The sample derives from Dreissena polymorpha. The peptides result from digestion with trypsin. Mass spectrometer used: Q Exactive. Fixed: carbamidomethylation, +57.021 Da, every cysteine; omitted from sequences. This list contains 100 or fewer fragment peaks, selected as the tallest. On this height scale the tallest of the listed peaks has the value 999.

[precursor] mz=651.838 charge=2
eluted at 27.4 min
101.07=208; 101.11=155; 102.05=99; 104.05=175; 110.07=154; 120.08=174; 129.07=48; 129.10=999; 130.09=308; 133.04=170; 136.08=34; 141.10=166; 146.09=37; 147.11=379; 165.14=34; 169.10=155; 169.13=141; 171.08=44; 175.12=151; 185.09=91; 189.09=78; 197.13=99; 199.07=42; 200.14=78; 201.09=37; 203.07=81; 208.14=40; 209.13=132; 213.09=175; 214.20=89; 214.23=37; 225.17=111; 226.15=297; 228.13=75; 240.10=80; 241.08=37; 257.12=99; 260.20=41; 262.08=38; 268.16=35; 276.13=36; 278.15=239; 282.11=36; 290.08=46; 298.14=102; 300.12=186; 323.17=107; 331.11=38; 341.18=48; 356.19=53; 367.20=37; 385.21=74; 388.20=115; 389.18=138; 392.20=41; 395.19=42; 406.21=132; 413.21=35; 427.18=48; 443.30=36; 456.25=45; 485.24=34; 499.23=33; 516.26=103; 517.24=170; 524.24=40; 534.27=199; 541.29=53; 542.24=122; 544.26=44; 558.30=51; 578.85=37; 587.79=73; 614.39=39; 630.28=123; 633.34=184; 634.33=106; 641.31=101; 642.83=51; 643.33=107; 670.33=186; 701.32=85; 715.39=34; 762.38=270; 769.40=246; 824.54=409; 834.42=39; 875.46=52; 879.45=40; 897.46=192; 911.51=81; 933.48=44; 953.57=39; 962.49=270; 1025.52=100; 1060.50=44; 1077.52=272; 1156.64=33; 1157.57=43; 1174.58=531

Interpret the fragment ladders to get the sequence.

The neutral mass of the precursor (m/z 651.838, 2+) is 1301.661 Da.

y series (read from the C-terminus; start 19.018, water plus a proton):
y1 147.11: +128.09 = K
y2 278.15: +131.04 = M
y3 406.21: +128.06 = Q
y4 534.27: +128.06 = Q
y5 633.34: +99.07 = V
y6 762.38: +129.04 = E
y7 875.46: +113.08 = L/I
y8 962.49: +87.03 = S
y9 1077.52: +115.03 = D
y10 1174.58: +97.06 = P
Last y ion to MH+: 128.09 = K

Reading the b ions from the N-terminus, with a proton (1.007) as the start:
b2 226.15: +225.14 = a gap (could be K + P, in either order)
b3 341.18: +115.03 = D
b5 541.29: +200.11 = a gap (could be L/I + S, or T + V, in either order)
b6 670.33: +129.04 = E
b7 769.40: +99.07 = V
b8 897.46: +128.06 = Q
b9 1025.52: +128.06 = Q
The gap from the last b ion to the whole peptide (MH+, less water) is 259.14, which corresponds to a gap (could be K + M, in either order)

KPDSIEVQQMK, calculated mass 1301.665 Da, is the peptide that was matched. The ladders do not distinguish L from I.

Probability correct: 0.99
Annotation: 101.07 (immonium Q), 101.11 (a1), 102.05 (immonium E), 104.05 (immonium M), 129.10 (y1-H2O), 130.09 (y1-NH3), 147.11 (y1), 185.09 (internal PD-CO), 200.14 (internal VQ-CO), 203.07 (internal DS), 208.14 (b2-H2O), 209.13 (b2-NH3), 213.09 (internal PD), 226.15 (b2), 228.13 (internal VQ), 257.12 (internal QQ), 278.15 (y2), 282.11 (internal PDS-H2O), 300.12 (internal PDS), 323.17 (b3-H2O), 341.18 (b3), 356.19 (internal VQQ), 385.21 (b7^2), 388.20 (y3-H2O), 389.18 (y3-NH3), 406.21 (y3), 485.24 (internal EVQQ), 516.26 (y4-H2O), 517.24 (y4-NH3), 534.27 (y4), 541.29 (b5), 542.24 (internal PDSIE), 587.79 (y10^2), 633.34 (y5), 641.31 (internal PDSIEV), 642.83 (precursor-H2O^2), 643.33 (precursor-NH3^2), 670.33 (b6), 762.38 (y6), 769.40 (b7), 875.46 (y7), 879.45 (b8-H2O), 897.46 (b8), 962.49 (y8), 1025.52 (b9), 1060.50 (y9-NH3), 1077.52 (y9), 1174.58 (y10)